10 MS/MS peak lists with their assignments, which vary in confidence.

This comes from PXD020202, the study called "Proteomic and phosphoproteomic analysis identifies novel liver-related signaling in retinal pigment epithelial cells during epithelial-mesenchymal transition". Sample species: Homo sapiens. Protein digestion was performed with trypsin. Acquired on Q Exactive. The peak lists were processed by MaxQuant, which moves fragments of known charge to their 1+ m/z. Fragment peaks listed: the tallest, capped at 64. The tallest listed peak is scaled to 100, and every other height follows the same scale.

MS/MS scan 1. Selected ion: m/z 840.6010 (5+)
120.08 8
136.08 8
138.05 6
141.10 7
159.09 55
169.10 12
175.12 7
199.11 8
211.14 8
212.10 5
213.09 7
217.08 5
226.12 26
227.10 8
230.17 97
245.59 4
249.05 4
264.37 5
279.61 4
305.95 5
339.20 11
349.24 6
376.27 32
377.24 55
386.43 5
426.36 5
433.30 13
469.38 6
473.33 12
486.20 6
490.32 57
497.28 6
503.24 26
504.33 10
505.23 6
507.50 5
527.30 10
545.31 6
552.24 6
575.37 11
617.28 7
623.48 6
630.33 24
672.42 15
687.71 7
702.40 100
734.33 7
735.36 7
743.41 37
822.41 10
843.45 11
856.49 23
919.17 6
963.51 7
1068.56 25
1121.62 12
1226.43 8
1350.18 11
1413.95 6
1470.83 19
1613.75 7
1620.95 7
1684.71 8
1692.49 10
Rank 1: [TMT6plex]-FIPDPNAEK[TMT6plex]PDDWN[Deamidated]EDTDGEWEAPQILNPAC[Carbamidomethyl]R
Probability: 60%
Lower-ranked matches: [TMT6plex]-FIPDPNAEK[TMT6plex]PDDWNEDTDGEWEAPQILNPAC[Carbamidomethyl]R at M+1 25%
A deamidated peptide is hard to tell from a heavier isotope of the unmodified one.
Fragment assignments (top candidate): y1 175.12, y4 503.24, y5 617.28, y7 843.45, y9 1068.56, b1 377.24, b2 490.32, b4 702.40, b9 1470.83, a1 349.24, internal PQI 339.20, F immonium 120.08, W immonium 159.09, cleaved tag 230.17

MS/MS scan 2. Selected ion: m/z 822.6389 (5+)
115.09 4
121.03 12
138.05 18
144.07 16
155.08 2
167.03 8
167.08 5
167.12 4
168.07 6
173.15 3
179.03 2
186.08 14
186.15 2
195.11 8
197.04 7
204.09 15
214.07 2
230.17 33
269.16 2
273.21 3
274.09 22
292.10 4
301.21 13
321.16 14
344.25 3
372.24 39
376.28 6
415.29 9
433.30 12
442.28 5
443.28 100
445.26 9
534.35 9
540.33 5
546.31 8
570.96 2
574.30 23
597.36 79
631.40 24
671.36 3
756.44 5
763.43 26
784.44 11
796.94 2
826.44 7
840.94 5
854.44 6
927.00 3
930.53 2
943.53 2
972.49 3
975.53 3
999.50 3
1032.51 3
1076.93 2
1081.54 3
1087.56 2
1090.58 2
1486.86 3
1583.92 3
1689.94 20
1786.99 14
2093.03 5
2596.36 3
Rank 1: [TMT6plex]-AAAPGGSAQPAGPGPRLGFSTADSGVGMSGLNPGPAVPM[Oxidation]K[TMT6plex] at M+2
Probability: 30%
Lower-ranked matches: [TMT6plex]-AAAPGGSAQPAGPGPRLGFSTADSGVGM[Oxidation]SGLNPGPAVPMK[TMT6plex] at M+2 20%; [TMT6plex]-VNPDGSLRVTFASGM[Oxidation]EIGLSSEPHILAGAVNPTLGK[TMT6plex] 10%
Fragment assignments (top candidate): y1 376.28, b1 301.21, b2 372.24, b3 443.28, b4 540.33, b5 597.36, b11-H2O 1090.58, a1 273.21, a2 344.25, a3 415.29, cleaved tag 230.17

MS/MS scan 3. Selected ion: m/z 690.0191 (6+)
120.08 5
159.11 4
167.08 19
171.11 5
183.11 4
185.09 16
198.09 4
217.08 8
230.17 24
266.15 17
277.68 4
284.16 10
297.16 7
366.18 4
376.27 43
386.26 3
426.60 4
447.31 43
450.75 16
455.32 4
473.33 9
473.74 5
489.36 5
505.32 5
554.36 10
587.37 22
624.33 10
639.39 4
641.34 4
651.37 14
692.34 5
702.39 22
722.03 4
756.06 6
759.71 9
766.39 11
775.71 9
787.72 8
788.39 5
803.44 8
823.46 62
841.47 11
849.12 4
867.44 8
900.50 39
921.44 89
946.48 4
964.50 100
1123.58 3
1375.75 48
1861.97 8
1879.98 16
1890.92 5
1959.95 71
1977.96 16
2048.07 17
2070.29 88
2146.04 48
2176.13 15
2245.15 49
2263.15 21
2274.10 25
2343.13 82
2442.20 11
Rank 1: [TMT6plex]-RVS[Phospho]GPDPK[TMT6plex]PGSNC[Carbamidomethyl]SPAQSVLSEVPSVPTN[Deamidated]GM[Oxidation]AK[TMT6plex]
Probability: 90%
Calculated monoisotopic mass: 4134.0735 Da
Precursor mass error: -0.6 ppm
Order not fixed by the main ion series: R1-D6, P7-K8, P9-C13, V19-V23, P24-V26, G30-M31
Fragment assignments: y1 376.27, y2 447.31, y4 651.37, y5 766.39, y6 867.44, y7 964.50, y10++ 624.33, y16 1861.97, y20 2245.15, b6 921.44, b8 1375.75, b13 1890.92, b14 1977.96, b15+++ 692.34, b16 2146.04, b17 2274.10, b18+++ 787.72, y4-CH4SO 587.37, y5-CH4SO 702.39, y6-CH4SO 803.44, y7-CH4SO 900.50, y7-H2O 946.48, y7-H2O++ 473.74, b3-H3PO4 554.36, b3-H3PO4++ 277.68, b6-H3PO4 823.46, b8-H3PO4++ 639.39, b14-H3PO4 1879.98, b14-H2O 1959.95, b16-H3PO4 2048.07, b17-H3PO4 2176.13, b18-H3PO4 2263.15, b18-H2O 2343.13, b19-H2O 2442.20, internal SP-H2O 167.08, internal SP 185.09, internal SE 217.08, internal VPS-H2O 266.15, internal VPS 284.16, internal PAQ 297.16, internal PK[TMT6plex] 455.32, cleaved tag 230.17

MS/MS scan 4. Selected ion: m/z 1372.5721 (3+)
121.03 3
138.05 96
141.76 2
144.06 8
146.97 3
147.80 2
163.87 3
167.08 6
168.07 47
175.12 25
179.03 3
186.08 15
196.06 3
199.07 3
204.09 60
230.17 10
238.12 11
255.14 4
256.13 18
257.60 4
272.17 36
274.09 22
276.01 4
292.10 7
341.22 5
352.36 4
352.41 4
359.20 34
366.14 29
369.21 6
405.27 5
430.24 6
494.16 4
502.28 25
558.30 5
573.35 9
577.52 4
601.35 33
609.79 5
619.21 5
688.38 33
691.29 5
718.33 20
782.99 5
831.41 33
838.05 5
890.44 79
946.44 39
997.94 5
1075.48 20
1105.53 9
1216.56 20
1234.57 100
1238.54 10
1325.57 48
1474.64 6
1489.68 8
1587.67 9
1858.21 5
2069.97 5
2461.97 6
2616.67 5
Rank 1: [TMT6plex]-ASNVSSDGGTEPSALVDDNGS[Phospho]EEDFSYEDLC[Carbamidomethyl]QASPR at M+1
Probability: 85%
Lower-ranked matches: [TMT6plex]-ASNVSSDGGTEPS[Phospho]ALVDDNGSEEDFSYEDLC[Carbamidomethyl]QASPR at M+1 10%
The doubt is over which residue is modified.
Calculated monoisotopic mass: 4113.7109 Da
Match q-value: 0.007
Order not fixed by the main ion series: A1-N3, S6-D7, G8-T10, P12-A14, L15-E23, D24-F25
Fragment assignments (top candidate): y1 175.12, y2 272.17, y3 359.20, y4 430.24, y5 558.30, y6 718.33, y7 831.41, y8 946.44, y9 1075.48, y10 1238.54, y11 1325.57, y13 1587.67, b3 502.28, b4 601.35, b5 688.38, b7 890.44, b10 1105.53, b11 1234.57, b14 1489.68, y2-NH3 255.14, b11-H2O 1216.56, a4 573.35, internal PSA-H2O 238.12, internal PSA 256.13, internal PSAL 369.21, cleaved tag 230.17

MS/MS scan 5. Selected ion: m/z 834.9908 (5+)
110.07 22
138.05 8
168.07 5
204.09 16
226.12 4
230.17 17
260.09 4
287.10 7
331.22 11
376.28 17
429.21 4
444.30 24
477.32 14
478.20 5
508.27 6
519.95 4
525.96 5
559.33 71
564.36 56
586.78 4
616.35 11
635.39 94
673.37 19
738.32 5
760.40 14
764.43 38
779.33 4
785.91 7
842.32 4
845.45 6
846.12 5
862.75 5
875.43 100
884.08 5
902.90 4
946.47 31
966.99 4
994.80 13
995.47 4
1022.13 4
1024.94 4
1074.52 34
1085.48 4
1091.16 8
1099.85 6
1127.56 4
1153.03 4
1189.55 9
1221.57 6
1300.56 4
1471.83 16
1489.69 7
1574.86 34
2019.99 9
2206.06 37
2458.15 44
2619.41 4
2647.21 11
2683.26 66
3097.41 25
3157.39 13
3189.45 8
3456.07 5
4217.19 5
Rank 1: [TMT6plex]-TLN[Deamidated]GGSDAQDGNQPQHNGESNEDSK[TMT6plex]DNHEASTK[TMT6plex] at M+1
Probability: 90%
Calculated monoisotopic mass: 4168.9374 Da
Order not fixed by the main ion series: G11-N17, G18-E19, N21-E22, S24-D26, N27-H28
Fragment assignments: y1 376.28, y2 477.32, y3 564.36, y4 635.39, y5 764.43, y7++ 508.27, y10 1574.86, y11++ 845.45, y13++ 966.99, y14 2019.99, y16 2206.06, b1 331.22, b2 444.30, b3 559.33, b4 616.35, b5 673.37, b6 760.40, b7 875.43, b8 946.47, b9 1074.52, b10 1189.55, internal QP 226.12, internal GSD 260.09, internal DGN 287.10, H immonium 110.07, cleaved tag 230.17

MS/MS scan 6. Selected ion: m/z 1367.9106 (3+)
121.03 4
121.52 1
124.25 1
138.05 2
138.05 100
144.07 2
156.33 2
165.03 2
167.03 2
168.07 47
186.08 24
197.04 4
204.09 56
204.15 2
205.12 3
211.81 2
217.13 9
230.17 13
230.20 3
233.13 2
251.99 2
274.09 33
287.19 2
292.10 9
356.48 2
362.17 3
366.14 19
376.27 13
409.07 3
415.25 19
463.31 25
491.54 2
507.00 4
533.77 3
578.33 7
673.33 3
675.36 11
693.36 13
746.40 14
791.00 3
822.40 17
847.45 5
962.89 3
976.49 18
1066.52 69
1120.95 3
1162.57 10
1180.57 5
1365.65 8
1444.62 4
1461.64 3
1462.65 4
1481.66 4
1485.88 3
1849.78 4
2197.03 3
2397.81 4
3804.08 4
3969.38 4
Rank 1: [TMT6plex]-GQPYATEWS[Phospho]DDESGNPFGGSETNGGANPFEDDSK[TMT6plex] at M+1
Probability: 45%
Lower-ranked matches: [TMT6plex]-GQPYATEWS[Phospho]DDESGN[Deamidated]PFGGSETNGGANPFEDDSK[TMT6plex] 30%; [TMT6plex]-GQPYATEWS[Phospho]DDESGNPFGGSETN[Deamidated]GGANPFEDDSK[TMT6plex] 10%; [TMT6plex]-GQPYATEWSDDESGNPFGGS[Phospho]ETNGGANPFEDDSK[TMT6plex] at M+1 5%
Fragment assignments (top candidate): y1 376.27, y2 463.31, y3 578.33, y4 693.36, y5 822.40, y7 1066.52, y7++ 533.77, y8 1180.57, y11 1365.65, b1 287.19, b2 415.25, b4 675.36, b5 746.40, b6 847.45, b7 976.49, b8 1162.57, y12-NH3 1462.65, b11-H3PO4 1461.64, cleaved tag 230.17

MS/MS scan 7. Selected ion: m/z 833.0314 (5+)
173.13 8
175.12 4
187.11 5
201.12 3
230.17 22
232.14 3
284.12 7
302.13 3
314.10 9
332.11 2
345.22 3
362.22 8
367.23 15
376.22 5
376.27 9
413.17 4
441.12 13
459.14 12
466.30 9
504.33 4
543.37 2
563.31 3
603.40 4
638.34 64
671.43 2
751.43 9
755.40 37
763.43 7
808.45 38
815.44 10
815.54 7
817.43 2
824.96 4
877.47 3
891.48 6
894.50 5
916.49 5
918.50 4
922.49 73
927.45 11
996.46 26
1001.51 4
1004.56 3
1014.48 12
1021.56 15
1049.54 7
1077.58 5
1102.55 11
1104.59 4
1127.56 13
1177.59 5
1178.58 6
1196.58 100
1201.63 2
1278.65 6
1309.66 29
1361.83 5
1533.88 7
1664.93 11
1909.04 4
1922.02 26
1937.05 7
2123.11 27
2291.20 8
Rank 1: none found

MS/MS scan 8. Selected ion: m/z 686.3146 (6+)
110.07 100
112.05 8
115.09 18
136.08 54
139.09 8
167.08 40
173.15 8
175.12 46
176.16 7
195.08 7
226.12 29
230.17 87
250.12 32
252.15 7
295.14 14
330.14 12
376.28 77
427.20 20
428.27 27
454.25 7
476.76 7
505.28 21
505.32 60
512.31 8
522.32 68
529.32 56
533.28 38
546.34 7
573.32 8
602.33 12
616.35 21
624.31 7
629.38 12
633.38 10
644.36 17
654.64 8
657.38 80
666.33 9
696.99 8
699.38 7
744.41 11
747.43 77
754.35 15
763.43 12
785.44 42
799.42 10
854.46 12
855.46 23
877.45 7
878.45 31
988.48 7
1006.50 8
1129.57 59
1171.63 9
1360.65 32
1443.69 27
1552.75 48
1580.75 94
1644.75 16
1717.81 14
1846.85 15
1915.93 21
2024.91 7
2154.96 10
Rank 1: [TMT6plex]-SSEPVREDSSGM[Oxidation]HHENQTYPPYS[Phospho]PQAQPQPIHR at M+1
Probability: 50%
Lower-ranked matches: [TMT6plex]-SSEPVREDSSGM[Oxidation]HHENQTY[Phospho]PPYSPQAQPQPIHR at M+1 15%; [TMT6plex]-SSEPVREDSSGM[Oxidation]HHENQTYPPY[Phospho]SPQAQPQPIHR at M+1 15%
The doubt is over which residue is modified.
Fragment assignments (top candidate): y1 175.12, y4 522.32, y6 747.43, y10 1171.63, b3 533.28, b8 1129.57, b11 1360.65, b12++ 754.35, b13 1644.75, b16 2024.91, y13-H2O 1580.75, y14-H3PO4++ 799.42, b12-CH4SO 1443.69, b14-CH4SO 1717.81, b15-CH4SO 1846.85, a3 505.28, internal PQPIH 573.32, H immonium 110.07, Y immonium 136.08, cleaved tag 230.17

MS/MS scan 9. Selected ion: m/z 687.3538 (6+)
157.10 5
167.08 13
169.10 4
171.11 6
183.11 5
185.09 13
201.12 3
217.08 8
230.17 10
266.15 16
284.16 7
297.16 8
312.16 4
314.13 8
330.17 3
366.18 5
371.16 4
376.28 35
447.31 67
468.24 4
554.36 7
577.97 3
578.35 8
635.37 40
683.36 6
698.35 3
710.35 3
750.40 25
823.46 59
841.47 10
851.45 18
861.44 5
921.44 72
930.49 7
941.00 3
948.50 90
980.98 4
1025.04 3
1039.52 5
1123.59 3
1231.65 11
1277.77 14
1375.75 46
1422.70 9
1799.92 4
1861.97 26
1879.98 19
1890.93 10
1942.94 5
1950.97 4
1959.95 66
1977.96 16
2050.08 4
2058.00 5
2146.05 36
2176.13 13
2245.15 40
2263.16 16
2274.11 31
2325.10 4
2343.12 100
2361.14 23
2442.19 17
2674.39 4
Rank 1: [TMT6plex]-RVS[Phospho]GPDPK[TMT6plex]PGSNC[Carbamidomethyl]SPAQSVLSEVPSVPTN[Deamidated]GMAK[TMT6plex]
Probability: 90%
Calculated monoisotopic mass: 4118.0786 Da
Precursor mass error: +0.1 ppm
Order not fixed by the main ion series: R1-D6, P7-K8, P9-C13, P15-A16, V19-V23, P24-V26
Fragment assignments: y1 376.28, y2 447.31, y3 578.35, y4 635.37, y5 750.40, y6 851.45, y7 948.50, y10 1231.65, b6 921.44, b8 1375.75, b13 1890.93, b14 1977.96, b16 2146.05, b17 2274.11, b18 2361.14, y7-H2O 930.49, b3-H3PO4 554.36, b6-H3PO4 823.46, b8-H3PO4 1277.77, b14-H3PO4 1879.98, b14-H2O 1959.95, b15-NH3 2058.00, b17-H3PO4 2176.13, b18-H3PO4 2263.16, b18-H2O 2343.12, b19-H2O 2442.19, internal SP-CO 157.10, internal SP-H2O 167.08, internal PA 169.10, internal LS-H2O 183.11, internal SP 185.09, internal LS 201.12, internal SE 217.08, internal VPS-H2O 266.15, internal VPS 284.16, internal PAQ 297.16, internal LSE-H2O 312.16, internal PTN[Deamidated] 314.13, internal LSE 330.17, internal PTN[Deamidated]G 371.16, cleaved tag 230.17

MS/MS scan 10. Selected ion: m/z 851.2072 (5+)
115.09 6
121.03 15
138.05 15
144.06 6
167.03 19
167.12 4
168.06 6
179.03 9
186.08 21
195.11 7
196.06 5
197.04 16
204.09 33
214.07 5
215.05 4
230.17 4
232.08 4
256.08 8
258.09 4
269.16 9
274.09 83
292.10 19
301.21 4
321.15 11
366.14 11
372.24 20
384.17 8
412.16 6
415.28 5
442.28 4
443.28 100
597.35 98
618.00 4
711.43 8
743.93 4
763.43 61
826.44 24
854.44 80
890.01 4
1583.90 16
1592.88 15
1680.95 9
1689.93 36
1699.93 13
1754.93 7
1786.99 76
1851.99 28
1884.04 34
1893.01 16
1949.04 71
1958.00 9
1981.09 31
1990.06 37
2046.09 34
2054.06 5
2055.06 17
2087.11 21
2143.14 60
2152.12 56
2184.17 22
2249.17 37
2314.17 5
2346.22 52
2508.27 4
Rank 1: unidentified